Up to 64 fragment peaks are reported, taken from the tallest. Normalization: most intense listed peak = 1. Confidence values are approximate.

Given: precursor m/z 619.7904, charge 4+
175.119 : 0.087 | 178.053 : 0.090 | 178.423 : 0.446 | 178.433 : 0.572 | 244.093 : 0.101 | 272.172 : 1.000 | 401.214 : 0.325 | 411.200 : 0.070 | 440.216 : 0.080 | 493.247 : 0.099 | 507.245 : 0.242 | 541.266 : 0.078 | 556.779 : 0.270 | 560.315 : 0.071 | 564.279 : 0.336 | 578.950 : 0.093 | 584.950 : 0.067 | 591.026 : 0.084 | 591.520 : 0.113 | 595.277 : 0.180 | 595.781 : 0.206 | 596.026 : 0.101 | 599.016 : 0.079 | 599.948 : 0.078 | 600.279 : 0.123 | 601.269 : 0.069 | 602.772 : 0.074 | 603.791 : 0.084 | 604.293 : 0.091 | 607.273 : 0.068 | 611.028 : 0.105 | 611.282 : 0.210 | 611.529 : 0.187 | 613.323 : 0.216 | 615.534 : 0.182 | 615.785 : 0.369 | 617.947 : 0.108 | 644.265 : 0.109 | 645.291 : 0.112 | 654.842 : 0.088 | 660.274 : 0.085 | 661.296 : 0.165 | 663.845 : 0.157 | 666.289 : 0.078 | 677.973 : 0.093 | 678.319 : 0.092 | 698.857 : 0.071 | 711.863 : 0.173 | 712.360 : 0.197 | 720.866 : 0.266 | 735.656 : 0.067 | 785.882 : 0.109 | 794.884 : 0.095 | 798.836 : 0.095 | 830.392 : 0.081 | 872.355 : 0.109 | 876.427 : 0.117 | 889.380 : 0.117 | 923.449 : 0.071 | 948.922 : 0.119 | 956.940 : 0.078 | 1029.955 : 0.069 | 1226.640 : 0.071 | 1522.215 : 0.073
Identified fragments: none made
Best match: no reliable match
Observed mass: 2475.132 Da

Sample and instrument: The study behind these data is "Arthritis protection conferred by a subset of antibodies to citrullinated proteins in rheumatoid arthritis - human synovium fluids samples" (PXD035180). Sample organism: Homo sapiens. Experimental condition: material: synovial fluid, immunoprecipitated; clinical group: rheumatoid arthritis. The protease used was trypsin. How were the spectra acquired? On Orbitrap Fusion Lumos, using HCD.